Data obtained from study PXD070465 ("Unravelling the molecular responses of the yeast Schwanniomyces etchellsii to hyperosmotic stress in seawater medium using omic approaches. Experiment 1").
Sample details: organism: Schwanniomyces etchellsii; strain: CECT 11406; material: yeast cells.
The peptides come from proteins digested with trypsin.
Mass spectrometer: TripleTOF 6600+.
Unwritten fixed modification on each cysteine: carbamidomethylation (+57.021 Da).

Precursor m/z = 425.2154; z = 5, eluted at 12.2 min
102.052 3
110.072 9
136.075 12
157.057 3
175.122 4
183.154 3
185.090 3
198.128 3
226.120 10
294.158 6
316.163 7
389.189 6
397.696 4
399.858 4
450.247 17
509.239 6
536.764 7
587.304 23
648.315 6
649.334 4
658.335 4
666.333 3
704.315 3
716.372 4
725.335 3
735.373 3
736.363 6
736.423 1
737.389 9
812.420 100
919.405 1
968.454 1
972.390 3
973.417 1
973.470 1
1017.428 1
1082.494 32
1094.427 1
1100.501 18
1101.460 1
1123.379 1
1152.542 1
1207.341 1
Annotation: 812.42 is y7, 1082.49 is b9-H2O, 587.30 is y5, 1100.50 is b9, 450.25 is y4, 136.08 is Y immonium, 226.12 is internal PQ, 110.07 is H immonium, 294.16 is y5++, 175.12 is y1, 399.86 is b10+++
Ranked matches:
* QTDEKHPTYPLPQHGFAR: probable
PTMs: none
Molecular formula: C95H140N28O28
Calculated mass: 2121.0392 Da
Precursor mass error: +0.7 ppm
Intensity explained: 68%
Precursor neutral mass: 2121.041 Da